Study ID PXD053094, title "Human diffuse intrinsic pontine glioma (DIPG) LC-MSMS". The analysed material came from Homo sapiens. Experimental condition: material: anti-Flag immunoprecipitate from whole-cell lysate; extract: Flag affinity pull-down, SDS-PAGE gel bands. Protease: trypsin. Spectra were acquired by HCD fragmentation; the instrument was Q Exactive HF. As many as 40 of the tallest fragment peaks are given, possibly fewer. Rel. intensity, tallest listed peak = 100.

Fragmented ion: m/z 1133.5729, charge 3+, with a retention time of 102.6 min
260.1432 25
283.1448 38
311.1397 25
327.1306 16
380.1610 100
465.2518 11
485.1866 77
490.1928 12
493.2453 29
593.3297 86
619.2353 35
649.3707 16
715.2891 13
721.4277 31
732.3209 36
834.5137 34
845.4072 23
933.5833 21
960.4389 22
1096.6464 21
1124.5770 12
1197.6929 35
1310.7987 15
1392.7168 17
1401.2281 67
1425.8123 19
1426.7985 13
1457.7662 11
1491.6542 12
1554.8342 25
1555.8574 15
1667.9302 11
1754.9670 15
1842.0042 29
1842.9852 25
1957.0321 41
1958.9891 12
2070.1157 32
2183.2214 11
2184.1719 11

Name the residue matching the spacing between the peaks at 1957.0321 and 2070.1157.
The residue matching the gap of 113.0836 is leucine or isoleucine (L/I), residue mass 113.0841.

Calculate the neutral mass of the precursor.
Take the m/z, subtract 1.00728, multiply what remains by 3, and you get 3397.697 Da.

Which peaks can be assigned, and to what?
283.1448 a2
311.1397 b2
327.1306 int PDN
485.1866 b3
490.1928 int PDNY
593.3297 y5
619.2353 int PDNYE
721.4277 y6
732.3209 int PDNYEI
834.5137 y7
933.5833 y8
1096.6464 y9
1197.6929 y10
1310.7987 y11
1392.7168 y24-NH3^2
1401.2281 y24^2
1425.8123 y12
1457.7662 y25^2
1554.8342 y13
1667.9302 y14
1754.9670 y15
1842.0042 y16
1957.0321 y17
2070.1157 y18
2183.2214 y19

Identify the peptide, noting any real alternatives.
FYC(pam)LPDNYEIIDSSLEDITYVLKPTFTK
Posterior probability: 90%